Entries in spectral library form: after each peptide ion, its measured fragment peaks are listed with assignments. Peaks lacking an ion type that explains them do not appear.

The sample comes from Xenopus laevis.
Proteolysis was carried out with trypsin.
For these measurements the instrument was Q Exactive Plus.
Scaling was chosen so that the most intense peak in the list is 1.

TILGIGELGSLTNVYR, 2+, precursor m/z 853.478
	136.075 [0.06] = immonium Y
	143.118 [0.04] = LG-CO internal
	171.112 [0.04] = LG internal
	175.119 [0.11] = y1
	187.144 [0.59] = a2
	197.129 [0.03] = b2-H2O
	199.181 [0.03] = IL-CO internal
	215.139 [0.39] = b2
	227.176 [0.03] = IL internal
	284.197 [0.04] = ILG internal
	300.155 [0.11] = IGE internal
	328.223 [0.09] = b3
	338.182 [0.04] = y2
	367.233 [0.18] = b4-H2O
	385.244 [0.26] = b4
	480.315 [0.03] = b5-H2O
	551.296 [0.08] = y4
	555.352 [0.03] = b6
	652.341 [0.06] = y5
	666.387 [0.04] = b7-H2O
	765.429 [0.09] = y6
	909.478 [0.57] = y8
	1022.565 [0.42] = y9
	1151.601 [0.12] = y10
	1191.608 [0.05] = y11-NH3
	1208.628 [1.00] = y11
	1321.703 [0.05] = y12
	1378.736 [0.33] = y13
	1491.817 [0.13] = y14
Chance of being right: 99%